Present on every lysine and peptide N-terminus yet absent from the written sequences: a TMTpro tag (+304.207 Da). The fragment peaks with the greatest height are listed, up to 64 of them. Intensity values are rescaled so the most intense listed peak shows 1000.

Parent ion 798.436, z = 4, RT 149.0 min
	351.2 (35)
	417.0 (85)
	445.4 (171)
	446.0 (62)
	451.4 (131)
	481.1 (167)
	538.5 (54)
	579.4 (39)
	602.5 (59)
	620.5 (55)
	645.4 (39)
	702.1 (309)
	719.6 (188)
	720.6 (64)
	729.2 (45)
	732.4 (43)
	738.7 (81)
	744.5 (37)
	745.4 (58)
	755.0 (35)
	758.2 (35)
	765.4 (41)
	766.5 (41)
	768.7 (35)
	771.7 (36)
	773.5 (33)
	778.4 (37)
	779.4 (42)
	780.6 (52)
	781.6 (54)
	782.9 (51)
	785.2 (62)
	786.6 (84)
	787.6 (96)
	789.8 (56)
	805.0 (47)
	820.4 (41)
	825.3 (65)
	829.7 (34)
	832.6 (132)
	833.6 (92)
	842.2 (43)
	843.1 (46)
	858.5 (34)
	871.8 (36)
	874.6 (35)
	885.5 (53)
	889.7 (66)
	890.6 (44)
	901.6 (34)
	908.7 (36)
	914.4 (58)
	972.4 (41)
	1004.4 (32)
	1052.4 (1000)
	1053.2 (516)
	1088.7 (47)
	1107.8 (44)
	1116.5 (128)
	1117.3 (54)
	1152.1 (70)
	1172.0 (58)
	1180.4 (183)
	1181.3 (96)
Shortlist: {"TLTVLGAQPDLLSYEDLELAVGHLYR": 0.90}
Modifications: only the fixed ones
Monoisotopic mass: 3189.7246 Da
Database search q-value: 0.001
Protein: MMS19 nucleotide excision repair protein homolog (MMS19, Q96T76)
Order taken from the database: T1-T3, P9-A20, G22-H23, L24-R26
Ion assignments:
  451.4 y3
  645.4 y5
  744.5 y6
  1052.4 y18^2
  702.1 y18^3
  1116.5 y19^2
  1180.4 y21^2
  620.5 b3
  719.6 b4
  832.6 b5
  417.0 b5^2
  445.4 b6^2
  481.1 b7^2
  1088.7 b8
  738.7 y19-H2O^3
  602.5 b3-H2O
  720.6 b4+i

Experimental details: The sample analysed here came from Homo sapiens. HEK293T cells were subjected to Torin1 treatment or withdrawal of single amino acids, and newly synthesized proteins were labelled with azidohomoalanine, enriched on streptavidin and quantified by TMTpro 16plex. Experimental condition: strain: HEK293T; material: cultured cells; extract: AHA-labelled newly synthesized proteins, streptavidin enrichment. The proteins were cleaved with trypsin. The spectra come from Orbitrap Fusion Lumos, and fragmentation was by CID. Fragments were measured at unit resolution, so match them within 0.5 m/z.